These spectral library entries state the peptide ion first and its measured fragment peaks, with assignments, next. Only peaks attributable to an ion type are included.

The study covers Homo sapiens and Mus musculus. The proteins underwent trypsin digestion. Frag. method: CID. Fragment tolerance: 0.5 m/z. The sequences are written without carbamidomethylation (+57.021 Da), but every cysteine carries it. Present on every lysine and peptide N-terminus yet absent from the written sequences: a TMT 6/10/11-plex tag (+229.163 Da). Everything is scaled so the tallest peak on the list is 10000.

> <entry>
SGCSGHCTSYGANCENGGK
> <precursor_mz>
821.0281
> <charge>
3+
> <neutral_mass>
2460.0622
m/z, Abund, label
433.11, 1332, y2
488.19, 2920, b7(2+)
490.21, 3054, y3
538.71, 1517, b8(2+)
573.16, 2208, b9-H2O(2+)
582.05, 1222, b9(2+)
604.18, 3477, y4
649.58, 2590, y10(2+)
654.66, 6172, b10-H2O(2+)
683.41, 1451, b11-H2O(2+)
692.28, 4536, b11(2+)
727.52, 4868, b12(2+)
733.45, 2766, y5
784.83, 10000, b13(2+)
864.88, 1362, b14(2+)
893.26, 4036, y6
929.15, 1631, b15(2+)
986.81, 1786, b16(2+)
990.38, 1648, y7-NH3
1007.47, 4312, y7
1015.31, 1406, b17(2+)
1078.37, 1389, y8
1118.39, 1329, y9-NH3
1135.39, 5806, y9
1136.39, 1915, y9 13C
1298.48, 1687, y10
1385.41, 1562, y11
END
Probability: 0.99

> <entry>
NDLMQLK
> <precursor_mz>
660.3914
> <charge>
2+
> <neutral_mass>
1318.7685
m/z, Abund, label
344.23, 993, b1
376.26, 3452, y1
459.12, 10000, b2
460.06, 907, b2 13C
472.14, 1056, y2-NH3
489.10, 1931, y2
572.18, 2291, b3
599.23, 1693, y3-H2O
617.44, 1736, y3
651.39, 6016, p-H2O(2+)
703.20, 2037, b4
748.17, 1881, y4
749.01, 1154, y4 13C
831.43, 2537, b5
861.86, 7944, y5
944.26, 1305, b6
976.38, 1068, y6
END
Probability: 0.99

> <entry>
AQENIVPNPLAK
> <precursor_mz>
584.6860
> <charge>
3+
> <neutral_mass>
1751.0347
m/z, Abund, label
329.14, 239, y4(2+)
376.26, 501, y1
393.19, 878, b5(2+)
434.78, 10000, y6(2+)
442.76, 1997, b6(2+)
447.12, 460, y2
785.37, 620, b5
786.39, 258, b5 13C
868.49, 2289, y6
869.48, 489, y6 13C
884.62, 5981, b6
1095.42, 210, b8
END
Probability: 0.99

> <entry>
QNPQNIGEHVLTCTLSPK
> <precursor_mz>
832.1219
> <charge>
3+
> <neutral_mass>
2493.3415
m/z, Abund, label
376.14, 1497, y1
472.09, 804, b2
473.22, 6587, y2
560.13, 4036, y3
624.54, 7090, y9(2+) or b9(2+)
673.97, 10000, b10(2+)
730.32, 4448, b11(2+)
771.94, 2102, b12-H2O(2+)
774.41, 1455, y5
781.01, 2642, b12(2+)
826.28, 1174, p-H2O(3+)
860.71, 821, b13(2+)
911.91, 1140, b14(2+)
924.47, 1300, b6
934.34, 1925, y6
959.01, 4436, b15-H2O(2+)
968.08, 3704, b15(2+)
1002.53, 5630, b16-H2O(2+)
1011.68, 8833, b16(2+) or y16(2+)
1035.36, 3467, y7
1036.44, 1245, y7 13C
1110.29, 2102, b8
1111.30, 900, b8 13C
1148.45, 3738, y8
1149.44, 1631, y8 13C
1247.40, 811, b9 or y9
END
Probability: 0.99

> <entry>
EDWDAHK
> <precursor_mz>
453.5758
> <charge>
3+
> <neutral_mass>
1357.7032
m/z, Abund, label
257.20, 4392, y2(2+)
292.69, 7539, y3(2+)
376.14, 10000, y1
434.34, 1064, y5-H2O(2+)
443.24, 5454, y5(2+)
447.58, 5996, p-H2O(3+)
474.11, 3555, b2
475.17, 659, b2 13C
492.24, 1552, b6(2+)
501.19, 1241, y6(2+)
513.21, 1660, y2
846.28, 1576, b5
847.36, 649, b5 13C
END
Probability: 0.98